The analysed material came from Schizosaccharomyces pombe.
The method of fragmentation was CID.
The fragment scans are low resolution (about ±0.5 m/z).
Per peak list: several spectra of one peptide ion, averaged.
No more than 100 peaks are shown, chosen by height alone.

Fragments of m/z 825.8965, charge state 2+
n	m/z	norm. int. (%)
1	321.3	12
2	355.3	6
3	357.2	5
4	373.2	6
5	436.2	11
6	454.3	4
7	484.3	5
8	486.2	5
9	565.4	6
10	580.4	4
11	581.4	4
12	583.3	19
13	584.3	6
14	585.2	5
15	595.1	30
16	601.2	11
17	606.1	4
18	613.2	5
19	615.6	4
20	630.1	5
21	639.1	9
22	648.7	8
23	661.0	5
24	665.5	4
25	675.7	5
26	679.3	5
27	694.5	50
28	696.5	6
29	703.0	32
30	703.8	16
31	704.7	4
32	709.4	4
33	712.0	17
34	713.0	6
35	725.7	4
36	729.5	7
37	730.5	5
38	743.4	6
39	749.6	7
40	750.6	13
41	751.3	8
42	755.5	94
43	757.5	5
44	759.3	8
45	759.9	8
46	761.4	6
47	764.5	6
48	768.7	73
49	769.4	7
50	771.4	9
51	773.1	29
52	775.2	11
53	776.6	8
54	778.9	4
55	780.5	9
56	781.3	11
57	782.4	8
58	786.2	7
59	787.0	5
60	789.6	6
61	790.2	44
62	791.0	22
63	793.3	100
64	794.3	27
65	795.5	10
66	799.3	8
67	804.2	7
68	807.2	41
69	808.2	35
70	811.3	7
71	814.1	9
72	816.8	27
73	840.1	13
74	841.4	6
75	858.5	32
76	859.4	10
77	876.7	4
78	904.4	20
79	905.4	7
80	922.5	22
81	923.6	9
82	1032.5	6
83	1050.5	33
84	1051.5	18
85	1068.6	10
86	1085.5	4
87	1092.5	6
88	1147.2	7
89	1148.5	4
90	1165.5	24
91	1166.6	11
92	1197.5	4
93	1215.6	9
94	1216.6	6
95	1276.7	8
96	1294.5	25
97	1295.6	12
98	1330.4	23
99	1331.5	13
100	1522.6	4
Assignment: DLQEDKEPLFDSSK
Conf.: very strong
Matched intensity: 44%
Bonds covered: 11 of 13
Assignments: y7 (793.3); y13++ (768.7); y9 (1050.5); y12-H2O++ (703.0); b7 (858.5); prec-H2O++ (816.8); y7 M+1 (794.3); y11 (1294.5); y10 (1165.5); b11 (1330.4); y8 (922.5); y8-H2O (904.4); y12++ (712.0); b11 M+1 (1331.5); y3 (321.3); y11 M+1 (1295.6); b5 (601.2); y4 (436.2); y10 M+1 (1166.6); b7 M+1 (859.4); b9 (1068.6); b10 (1215.6); y8 M+1 (923.6); y6 (696.5); y9-H2O (1032.5); b10 M+1 (1216.6); b7-NH3 (841.4); b4 (486.2); y6-NH3 (679.3); b3 (357.2); b10-H2O (1197.5); y10-NH3 (1148.5)